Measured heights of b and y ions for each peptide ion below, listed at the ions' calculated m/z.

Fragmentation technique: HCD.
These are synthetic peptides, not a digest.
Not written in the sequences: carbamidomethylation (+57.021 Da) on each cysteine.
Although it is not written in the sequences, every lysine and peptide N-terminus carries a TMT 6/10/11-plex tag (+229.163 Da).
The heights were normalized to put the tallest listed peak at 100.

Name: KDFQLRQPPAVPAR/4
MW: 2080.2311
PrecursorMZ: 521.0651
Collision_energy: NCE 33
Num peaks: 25
175.119 69 y1
294.218 12 b1++
305.687 12 y6++
343.209 31 y3
351.731 100 b2++
354.214 25 y7++
416.261 75 b6+++
425.265 12 b3++
458.947 56 b7+++
489.295 44 b4++
491.298 12 b8+++
513.314 12 y5
523.649 12 b9+++
545.837 25 b5++
547.328 56 b10+++
580.350 75 b11+++
610.367 56 y6
616.865 12 y11++
623.887 19 b6++
636.380 25 b13+++
690.399 75 y12++
707.420 69 y7
820.488 25 b10++
835.478 12 y8
870.022 19 b11++

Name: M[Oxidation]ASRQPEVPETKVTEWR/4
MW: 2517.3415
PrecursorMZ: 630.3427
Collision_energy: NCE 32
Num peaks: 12
175.119 18 y1
346.192 18 b4++
361.198 100 y2
523.269 9 b7++
574.835 18 y7++
610.338 18 b12+++
687.883 55 y9++
714.722 27 y16+++
720.057 91 b15+++
737.417 27 y10++
782.084 9 b16+++
850.464 27 y12++

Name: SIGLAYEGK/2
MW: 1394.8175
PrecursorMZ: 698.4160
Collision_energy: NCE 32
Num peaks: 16
317.202 100 b1
376.276 37 y1
430.286 56 b2
433.297 95 y2
487.308 73 b3
562.340 58 y3
600.392 69 b4
671.429 83 b5
725.403 69 y4
796.440 81 y5
834.492 41 b6
909.524 20 y6
963.535 52 b7
966.546 98 y7
1020.556 13 b8
1079.630 38 y8

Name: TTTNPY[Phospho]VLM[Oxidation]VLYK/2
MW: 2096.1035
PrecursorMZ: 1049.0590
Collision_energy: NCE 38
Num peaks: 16
331.218 29 b1
376.276 58 y1
432.266 27 b2
506.309 2 y6++
533.313 34 b3
539.339 54 y2
647.356 100 b4
652.423 44 y3
744.409 5 b5
751.492 18 y4
898.527 4 y5
987.439 12 b6
1086.507 11 b7
1199.591 10 b8
1346.626 3 b9
1450.762 6 y9

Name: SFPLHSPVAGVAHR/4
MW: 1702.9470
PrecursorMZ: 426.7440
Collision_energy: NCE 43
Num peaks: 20
156.593 15 y2++
175.119 71 y1
192.111 7 y3++
270.156 3 y5++
312.178 26 y2
317.202 50 b1
383.215 65 y3
406.237 29 b5++
449.753 40 b6++
464.271 91 b2
482.283 9 y4
498.279 23 b7++
539.305 23 y5
547.813 4 b8++
561.323 19 b3
610.342 27 y6
674.407 100 b4
709.410 7 y7
806.463 5 y8
811.466 6 b5

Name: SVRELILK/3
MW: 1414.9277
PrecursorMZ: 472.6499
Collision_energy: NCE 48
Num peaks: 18
245.184 1 y2++
286.690 38 b3++
317.202 46 b1
351.211 31 b4++
376.276 100 y1
407.753 16 b5++
416.271 40 b2
464.295 6 b6++
489.360 69 y2
520.837 2 b7++
550.374 1 y7++
572.372 4 b3
602.444 17 y3
701.414 5 b4
715.528 4 y4
814.498 4 b5
844.570 3 y5
927.582 3 b6

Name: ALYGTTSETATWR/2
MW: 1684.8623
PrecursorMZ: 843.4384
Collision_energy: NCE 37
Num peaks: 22
175.119 45 y1
301.207 100 b1
361.198 11 y2
414.291 66 b2
462.246 6 y3
533.283 9 y4
577.355 27 b3
634.331 25 y5
735.424 14 b5
763.373 4 y6
836.472 17 b6
850.405 10 y7
923.504 10 b7
951.453 10 y8
1052.546 23 b8
1109.522 40 y10
1153.594 11 b9
1224.631 8 b10
1272.585 42 y11
1325.679 7 b11
1385.670 27 y12
1511.758 10 b12